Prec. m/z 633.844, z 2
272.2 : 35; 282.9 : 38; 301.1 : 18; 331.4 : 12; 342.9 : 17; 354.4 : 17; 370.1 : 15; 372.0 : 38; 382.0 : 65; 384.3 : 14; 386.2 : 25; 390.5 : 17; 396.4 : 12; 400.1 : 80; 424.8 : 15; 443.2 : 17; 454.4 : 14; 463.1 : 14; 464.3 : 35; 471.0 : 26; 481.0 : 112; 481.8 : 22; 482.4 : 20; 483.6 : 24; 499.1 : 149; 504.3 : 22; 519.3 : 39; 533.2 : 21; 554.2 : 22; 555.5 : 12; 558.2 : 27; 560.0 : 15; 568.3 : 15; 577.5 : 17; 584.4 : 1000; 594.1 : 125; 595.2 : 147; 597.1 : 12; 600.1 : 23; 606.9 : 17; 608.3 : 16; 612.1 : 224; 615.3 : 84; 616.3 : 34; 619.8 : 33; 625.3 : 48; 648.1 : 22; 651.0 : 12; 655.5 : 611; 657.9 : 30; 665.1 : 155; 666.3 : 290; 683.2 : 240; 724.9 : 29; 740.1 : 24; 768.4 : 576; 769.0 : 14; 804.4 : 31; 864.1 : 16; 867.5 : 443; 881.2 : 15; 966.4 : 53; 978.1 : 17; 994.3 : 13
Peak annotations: 272.2: y2; 386.2: y3; 584.4: y5; 655.5: y6; 768.4: y7; 867.5: y8; 966.4: y9; 400.1: b4; 499.1: b5; 612.1: b6; 683.2: b7; 382.0: b4-H2O; 481.0: b5-H2O; 594.1: b6-H2O; 595.2: b6-NH3; 665.1: b7-H2O; 666.3: b7-NH3; 372.0: a4
Candidate peptides:
1. EGNVVLAPTNPR: secure, 99%
Chemical formula: C54H91N17O18
Calculated mass: 1265.6728 Da
Bond coverage: 7 of 11
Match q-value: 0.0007
Observed mass: 1265.673 Da
Order not fixed by the main ion series: E1-N3, P8-T9, P11-R12

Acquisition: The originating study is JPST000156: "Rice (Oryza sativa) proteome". Origin (species): Oryza sativa. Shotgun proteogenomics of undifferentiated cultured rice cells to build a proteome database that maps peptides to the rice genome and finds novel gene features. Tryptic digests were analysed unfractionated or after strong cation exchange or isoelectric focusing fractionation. Recorded for this sample: material: undifferentiated cultured cells; extract: tryptic digest; fraction: SCX flow-through. The peptides result from digestion with trypsin. Measured on LTQ Orbitrap (CID). The fragment scans are low resolution (about ±0.5 m/z).